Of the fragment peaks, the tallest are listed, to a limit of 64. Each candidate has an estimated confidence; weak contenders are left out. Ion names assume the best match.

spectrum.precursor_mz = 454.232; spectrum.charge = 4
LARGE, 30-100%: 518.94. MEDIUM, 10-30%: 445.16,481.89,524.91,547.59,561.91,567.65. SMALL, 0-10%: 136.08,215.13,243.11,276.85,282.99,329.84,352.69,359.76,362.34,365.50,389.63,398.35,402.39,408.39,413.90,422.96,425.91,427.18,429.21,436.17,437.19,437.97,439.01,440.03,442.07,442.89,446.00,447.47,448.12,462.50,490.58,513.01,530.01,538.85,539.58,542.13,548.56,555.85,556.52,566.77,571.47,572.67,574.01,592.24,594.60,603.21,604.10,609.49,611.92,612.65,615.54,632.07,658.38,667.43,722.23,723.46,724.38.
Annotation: 518.94 y13-H2O(3+) | 547.59 y9(2+) | 524.91 y13(3+) | 445.16 b8-H2O(2+) or b8-NH3(2+) | 567.65 y14(3+) | 481.89 y12(3+) or y8-NH3(2+) | 243.11 b2 | 490.58 y8(2+) | 611.92 y10(2+) | 592.24 b5 | 429.21 b4
Top candidate: LEEGYENALKDYNKK (prob. 99%)
PTMs: none | Chemical formula: C80H124N20O28 | Theoretical neutral mass: 1812.8894 Da | Share of listed intensity explained: 52% | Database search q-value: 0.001 | Neutral mass: 1812.899 Da | Stretches of unproven order: E3-G4, A8-K15

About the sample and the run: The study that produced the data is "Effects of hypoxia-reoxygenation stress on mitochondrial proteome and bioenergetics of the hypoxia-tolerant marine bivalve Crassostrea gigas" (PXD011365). In terms of species, the sample is from Magallana gigas. Conditions of this sample: material: gill mitochondria. Proteins were digested with trypsin. Ions fragmented via CID. Fragment tolerance: 0.5 m/z.